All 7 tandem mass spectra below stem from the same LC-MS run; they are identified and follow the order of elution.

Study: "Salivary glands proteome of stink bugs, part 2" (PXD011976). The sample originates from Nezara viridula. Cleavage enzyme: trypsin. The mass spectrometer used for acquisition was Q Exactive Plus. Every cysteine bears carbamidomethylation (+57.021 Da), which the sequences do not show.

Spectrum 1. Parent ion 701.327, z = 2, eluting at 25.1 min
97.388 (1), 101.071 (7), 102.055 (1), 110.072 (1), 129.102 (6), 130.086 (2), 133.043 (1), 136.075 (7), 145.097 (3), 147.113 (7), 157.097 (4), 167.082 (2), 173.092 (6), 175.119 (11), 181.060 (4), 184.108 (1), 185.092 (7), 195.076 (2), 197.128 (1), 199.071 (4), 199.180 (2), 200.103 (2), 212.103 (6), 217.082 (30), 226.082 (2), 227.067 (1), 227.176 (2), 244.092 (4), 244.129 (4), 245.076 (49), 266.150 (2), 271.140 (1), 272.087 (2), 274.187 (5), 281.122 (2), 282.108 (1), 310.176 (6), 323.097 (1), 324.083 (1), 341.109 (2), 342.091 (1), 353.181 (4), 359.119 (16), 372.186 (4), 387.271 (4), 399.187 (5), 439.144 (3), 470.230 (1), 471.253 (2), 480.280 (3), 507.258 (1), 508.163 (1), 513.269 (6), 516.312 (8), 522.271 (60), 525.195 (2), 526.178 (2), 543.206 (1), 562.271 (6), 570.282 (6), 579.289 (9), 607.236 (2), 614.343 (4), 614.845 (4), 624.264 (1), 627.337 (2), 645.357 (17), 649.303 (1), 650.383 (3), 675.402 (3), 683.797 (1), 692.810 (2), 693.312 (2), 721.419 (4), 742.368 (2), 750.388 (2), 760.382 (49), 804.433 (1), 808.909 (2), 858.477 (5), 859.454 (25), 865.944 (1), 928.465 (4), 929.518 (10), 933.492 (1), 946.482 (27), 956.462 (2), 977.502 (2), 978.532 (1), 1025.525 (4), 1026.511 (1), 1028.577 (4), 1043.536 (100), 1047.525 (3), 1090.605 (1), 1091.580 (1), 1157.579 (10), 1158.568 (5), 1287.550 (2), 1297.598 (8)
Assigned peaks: {"imm E": 102.06, "internal PS-CO": 157.10, "internal PS-H2O": 167.08, "y1": 175.12, "internal NP-CO": 184.11, "internal PS": 185.09, "internal NP": 212.10, "a2": 217.08, "internal EN-H2O": 226.08, "b2-H2O": 227.07, "internal EN": 244.09, "b2": 245.08, "y2": 274.19, "b3-H2O": 341.11, "b3-NH3": 342.09, "b3": 359.12, "y3": 387.27, "internal PSVD": 399.19, "b4-NH3": 439.14, "y9-H2O++": 513.27, "y4": 516.31, "y9++": 522.27, "b5-H2O": 525.20, "b5-NH3": 526.18, "b5": 543.21, "y10-H2O++": 570.28, "y10++": 579.29, "b6-H2O": 624.26, "y5": 645.36, "prec-NH3++": 692.81, "prec-NH3++ isotope": 693.31, "y6-H2O": 742.37, "y6": 760.38, "y7": 859.45, "y8-H2O": 928.47, "y8": 946.48, "y9-H2O": 1025.53, "y9-NH3": 1026.51, "y9": 1043.54, "y10": 1157.58}
Sequence: DENPSVDEELVR
Conf.: 99%
Calculated mass: 1400.6420 Da
Bonds covered: 10 of 11

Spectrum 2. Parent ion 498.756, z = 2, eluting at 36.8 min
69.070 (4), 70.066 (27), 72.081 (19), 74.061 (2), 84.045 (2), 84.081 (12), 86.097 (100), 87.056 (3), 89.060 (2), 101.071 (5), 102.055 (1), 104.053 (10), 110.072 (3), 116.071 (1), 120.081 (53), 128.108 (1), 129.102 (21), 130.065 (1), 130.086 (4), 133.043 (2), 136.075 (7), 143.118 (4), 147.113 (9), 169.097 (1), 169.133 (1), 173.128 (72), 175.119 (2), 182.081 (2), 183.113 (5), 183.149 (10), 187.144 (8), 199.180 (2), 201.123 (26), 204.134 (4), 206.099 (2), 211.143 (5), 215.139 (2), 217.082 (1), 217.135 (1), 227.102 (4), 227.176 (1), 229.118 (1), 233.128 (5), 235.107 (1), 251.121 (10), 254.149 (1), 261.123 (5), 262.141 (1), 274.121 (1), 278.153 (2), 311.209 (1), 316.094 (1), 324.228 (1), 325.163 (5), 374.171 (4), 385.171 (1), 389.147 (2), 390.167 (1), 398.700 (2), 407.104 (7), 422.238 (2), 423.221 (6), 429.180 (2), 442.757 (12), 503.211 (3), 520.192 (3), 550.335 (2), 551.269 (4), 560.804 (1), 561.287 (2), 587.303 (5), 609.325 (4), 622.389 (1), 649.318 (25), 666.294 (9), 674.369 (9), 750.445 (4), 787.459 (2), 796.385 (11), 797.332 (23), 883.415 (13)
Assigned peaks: {"imm P": 70.07, "imm E-H2O": 84.05, "imm K-NH3": 84.08, "imm L/I": 86.10, "imm E": 102.06, "imm F": 120.08, "y1-H2O": 129.10, "y1-NH3": 130.09, "y1": 147.11, "a2": 173.13, "b2-H2O": 183.11, "b2": 201.12, "internal PE": 227.10, "internal SF": 235.11, "y5++": 325.16, "internal FPE": 374.17, "y6++": 398.70, "y3": 423.22, "internal PEFE": 503.21, "y5": 649.32, "y6": 796.39, "y7": 883.42}
Sequence: ISFPEFEK
Conf.: 95%
Calculated mass: 995.4964 Da
Bonds covered: 5 of 7
Likely co-fragmented peptide: LPILEIDGK, 2+, precursor 499.30. Ions: y2 204.13, b2 211.14, b3 324.23, y5 561.29, y6 674.37, y7 787.46

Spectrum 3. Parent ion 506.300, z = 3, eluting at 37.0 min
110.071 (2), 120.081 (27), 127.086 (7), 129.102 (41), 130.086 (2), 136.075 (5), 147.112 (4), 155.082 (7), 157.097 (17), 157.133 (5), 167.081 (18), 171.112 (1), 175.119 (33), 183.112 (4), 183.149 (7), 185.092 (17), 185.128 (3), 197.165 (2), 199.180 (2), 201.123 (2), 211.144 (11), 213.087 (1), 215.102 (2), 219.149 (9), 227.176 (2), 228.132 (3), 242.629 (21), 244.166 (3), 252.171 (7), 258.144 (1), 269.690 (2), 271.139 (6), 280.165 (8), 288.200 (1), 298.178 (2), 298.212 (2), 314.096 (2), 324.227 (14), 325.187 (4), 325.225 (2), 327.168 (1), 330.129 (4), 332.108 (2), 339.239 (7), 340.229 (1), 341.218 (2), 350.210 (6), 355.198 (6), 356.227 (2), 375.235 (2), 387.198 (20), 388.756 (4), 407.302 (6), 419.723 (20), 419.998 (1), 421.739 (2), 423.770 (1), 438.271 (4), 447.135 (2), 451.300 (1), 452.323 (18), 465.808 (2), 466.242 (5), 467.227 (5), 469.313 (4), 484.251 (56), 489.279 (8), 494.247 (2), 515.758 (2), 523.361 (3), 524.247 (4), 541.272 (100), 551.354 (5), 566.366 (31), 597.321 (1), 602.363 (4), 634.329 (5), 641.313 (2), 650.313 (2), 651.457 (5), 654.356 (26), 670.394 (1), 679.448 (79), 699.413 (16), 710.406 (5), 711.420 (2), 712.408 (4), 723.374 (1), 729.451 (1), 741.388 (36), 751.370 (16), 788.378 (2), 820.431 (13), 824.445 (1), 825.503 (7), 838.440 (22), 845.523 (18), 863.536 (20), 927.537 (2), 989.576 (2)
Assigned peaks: {"internal GP-CO": 127.09, "internal GP": 155.08, "internal PS-CO": 157.10, "internal PS-H2O": 167.08, "internal GI": 171.11, "y1": 175.12, "internal SL-H2O": 183.11, "internal PL-CO": 183.15, "internal PS": 185.09, "internal LL-CO": 199.18, "internal SL": 201.12, "internal PL": 211.14, "internal PD": 213.09, "internal LL": 227.18, "b3": 228.13, "y4++": 242.63, "internal SLG": 258.14, "y5++": 271.14, "internal LPS-H2O": 280.17, "internal LPS": 298.18, "internal PLL": 324.23, "internal IKP": 339.24, "b7++": 340.23, "internal PSLG": 355.20, "b4": 356.23, "y3": 387.20, "b8++": 388.76, "y8++": 419.72, "internal IKPL": 452.32, "y4-H2O": 466.24, "y4-NH3": 467.23, "y4": 484.25, "y5-NH3": 524.25, "y5": 541.27, "b6": 566.37, "a7": 651.46, "y6": 654.36, "b7": 679.45, "y7-H2O": 723.37, "y7": 741.39, "y8-H2O": 820.43, "y8": 838.44, "b9-H2O": 845.52, "b9": 863.54}
Sequence: GGIKPLLPSLGPPDR
Conf.: 99%
Calculated mass: 1515.8773 Da
Bonds covered: 10 of 14

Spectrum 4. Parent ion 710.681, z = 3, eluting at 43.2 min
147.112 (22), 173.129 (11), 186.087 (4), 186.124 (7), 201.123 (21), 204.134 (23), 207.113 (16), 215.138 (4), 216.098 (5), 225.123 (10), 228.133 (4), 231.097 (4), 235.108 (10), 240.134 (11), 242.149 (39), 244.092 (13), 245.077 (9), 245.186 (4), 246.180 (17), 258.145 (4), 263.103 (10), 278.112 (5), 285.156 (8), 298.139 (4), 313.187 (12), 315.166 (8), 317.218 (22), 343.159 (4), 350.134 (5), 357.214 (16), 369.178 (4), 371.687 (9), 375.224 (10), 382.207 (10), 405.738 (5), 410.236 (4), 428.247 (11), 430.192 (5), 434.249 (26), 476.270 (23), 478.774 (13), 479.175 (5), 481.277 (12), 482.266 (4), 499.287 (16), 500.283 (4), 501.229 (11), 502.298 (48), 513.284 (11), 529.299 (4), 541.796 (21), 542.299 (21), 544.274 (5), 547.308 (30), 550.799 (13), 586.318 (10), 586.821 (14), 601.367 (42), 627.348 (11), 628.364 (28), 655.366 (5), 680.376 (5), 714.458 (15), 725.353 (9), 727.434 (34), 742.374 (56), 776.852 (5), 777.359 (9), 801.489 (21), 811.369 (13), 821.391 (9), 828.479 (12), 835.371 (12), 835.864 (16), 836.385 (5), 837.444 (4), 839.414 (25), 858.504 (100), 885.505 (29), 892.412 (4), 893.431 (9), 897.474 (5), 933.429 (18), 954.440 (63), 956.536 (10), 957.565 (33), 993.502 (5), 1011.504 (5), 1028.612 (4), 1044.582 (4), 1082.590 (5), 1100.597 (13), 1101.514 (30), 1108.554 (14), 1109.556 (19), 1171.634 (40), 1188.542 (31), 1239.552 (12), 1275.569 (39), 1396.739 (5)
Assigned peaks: {"y1": 147.11, "b2-NH3": 225.12, "internal ASV-H2O": 240.13, "b2": 242.15, "y2": 246.18, "internal ASV": 258.15, "b3": 313.19, "internal SVQ": 315.17, "internal VQD": 343.16, "internal SFD": 350.13, "y3-H2O": 357.21, "y3": 375.22, "b4-H2O": 382.21, "internal SVQD": 430.19, "y4": 476.27, "internal SFDE": 479.18, "b5-H2O": 481.28, "b5-NH3": 482.27, "b5": 499.29, "y5-H2O": 529.30, "y5": 547.31, "b6": 627.35, "b7-NH3": 725.35, "b7": 742.37, "b8-H2O": 837.44, "y7": 839.41, "y8": 954.44, "b10-H2O": 1011.50, "y9": 1101.51, "y10": 1188.54, "y11": 1275.57}
Sequence: LQASVQDLSSFDEYATEVK
Conf.: 99%
Calculated mass: 2129.0164 Da
Bonds covered: 15 of 18

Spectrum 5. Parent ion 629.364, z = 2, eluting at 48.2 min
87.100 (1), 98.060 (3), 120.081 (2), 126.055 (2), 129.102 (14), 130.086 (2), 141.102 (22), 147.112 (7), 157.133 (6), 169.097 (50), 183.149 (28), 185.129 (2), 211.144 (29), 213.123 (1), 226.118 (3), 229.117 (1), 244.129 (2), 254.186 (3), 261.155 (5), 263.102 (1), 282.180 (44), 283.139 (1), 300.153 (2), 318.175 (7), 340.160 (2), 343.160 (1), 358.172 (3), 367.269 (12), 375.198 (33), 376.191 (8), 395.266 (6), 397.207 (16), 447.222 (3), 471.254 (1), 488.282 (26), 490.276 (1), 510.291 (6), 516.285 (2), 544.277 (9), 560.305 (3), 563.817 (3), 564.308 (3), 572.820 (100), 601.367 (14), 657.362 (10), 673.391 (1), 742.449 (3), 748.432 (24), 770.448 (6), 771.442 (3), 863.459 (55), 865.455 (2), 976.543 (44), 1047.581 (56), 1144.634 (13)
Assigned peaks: {"imm F": 120.08, "y1-H2O": 129.10, "y1-NH3": 130.09, "internal PA-CO": 141.10, "y1": 147.11, "internal AI-CO": 157.13, "internal PA": 169.10, "a2": 183.15, "internal AI": 185.13, "b2": 211.14, "internal ID": 229.12, "y2-NH3": 244.13, "a3": 254.19, "y2": 261.16, "internal DF": 263.10, "b3": 282.18, "internal AID": 300.15, "y3": 318.18, "y4-NH3": 358.17, "a4": 367.27, "y4": 375.20, "b4": 395.27, "internal PAID": 397.21, "internal AIDF": 447.22, "y5-NH3": 471.25, "y5": 488.28, "b5": 510.29, "internal PAIDF": 544.28, "y11-H2O++": 563.82, "y11-NH3++": 564.31, "y11++": 572.82, "y6": 601.37, "b6": 657.36, "a7": 742.45, "y7": 748.43, "b7": 770.45, "y8": 863.46, "y9": 976.54, "y10": 1047.58, "y11": 1144.63}
Sequence: LPAIDFIIGGNK
Conf.: 99%
Calculated mass: 1256.7129 Da
Bonds covered: 11 of 11

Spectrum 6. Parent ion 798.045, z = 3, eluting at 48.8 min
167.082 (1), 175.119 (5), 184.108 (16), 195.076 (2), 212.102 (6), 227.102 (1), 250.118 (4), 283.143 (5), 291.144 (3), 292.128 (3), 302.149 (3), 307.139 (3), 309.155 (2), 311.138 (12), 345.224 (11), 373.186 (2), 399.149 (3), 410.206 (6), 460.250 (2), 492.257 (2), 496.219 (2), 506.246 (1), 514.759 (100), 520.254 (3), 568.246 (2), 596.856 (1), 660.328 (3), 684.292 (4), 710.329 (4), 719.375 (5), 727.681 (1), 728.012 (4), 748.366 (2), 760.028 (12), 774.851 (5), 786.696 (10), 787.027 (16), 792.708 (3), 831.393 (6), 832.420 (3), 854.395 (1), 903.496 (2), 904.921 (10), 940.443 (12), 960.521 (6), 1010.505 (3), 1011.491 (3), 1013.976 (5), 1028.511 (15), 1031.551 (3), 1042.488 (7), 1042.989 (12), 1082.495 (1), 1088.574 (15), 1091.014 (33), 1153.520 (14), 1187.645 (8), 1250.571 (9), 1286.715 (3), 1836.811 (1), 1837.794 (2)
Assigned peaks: {"y1": 175.12, "a2": 184.11, "b2-NH3": 195.08, "b2": 212.10, "b3-H2O": 291.14, "b3-NH3": 292.13, "internal PGF": 302.15, "b3": 309.16, "y3": 345.22, "internal PGFA": 373.19, "y4": 460.25, "b5-NH3": 496.22, "y9-NH3++": 506.25, "y9++": 514.76, "internal PGFAF": 520.25, "y6": 660.33, "internal PRDAED": 684.29, "y12++": 710.33, "y19+++": 727.68, "y20+++": 760.03, "y13++": 774.85, "y14++": 831.39, "y15++": 904.92, "y16++": 940.44, "y9-H2O": 1010.51, "y9-NH3": 1011.49, "y17++": 1013.98, "y9": 1028.51, "y18++": 1042.49, "y18++ isotope": 1042.99, "y19-NH3++": 1082.50, "y19++": 1091.01}
Sequence: NPPGFAFIEFEDPRDAEDAVR
Conf.: 99%
Calculated mass: 2391.1131 Da
Bonds covered: 14 of 20

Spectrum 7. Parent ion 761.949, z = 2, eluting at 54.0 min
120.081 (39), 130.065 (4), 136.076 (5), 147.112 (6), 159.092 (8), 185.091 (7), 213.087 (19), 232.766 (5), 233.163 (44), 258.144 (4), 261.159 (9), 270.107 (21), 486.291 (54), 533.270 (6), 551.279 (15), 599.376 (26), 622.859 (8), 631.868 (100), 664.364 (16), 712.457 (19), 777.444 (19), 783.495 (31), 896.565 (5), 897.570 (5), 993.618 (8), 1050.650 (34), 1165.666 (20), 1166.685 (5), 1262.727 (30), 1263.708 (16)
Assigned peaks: {"imm F": 120.08, "y1": 147.11, "internal PD-CO": 185.09, "internal PD": 213.09, "a2": 233.16, "y2-H2O": 258.14, "b2": 261.16, "internal PDG": 270.11, "y4": 486.29, "internal PDGPIA": 551.28, "y5": 599.38, "y12-H2O++": 622.86, "y12++": 631.87, "y6": 712.46, "y7": 783.50, "y8": 896.57, "y8 isotope": 897.57, "y9": 993.62, "y10": 1050.65, "y11": 1165.67, "y12": 1262.73}
Sequence: FLPDGPIAILPLEK
Conf.: 99%
Calculated mass: 1521.8807 Da
Bonds covered: 10 of 13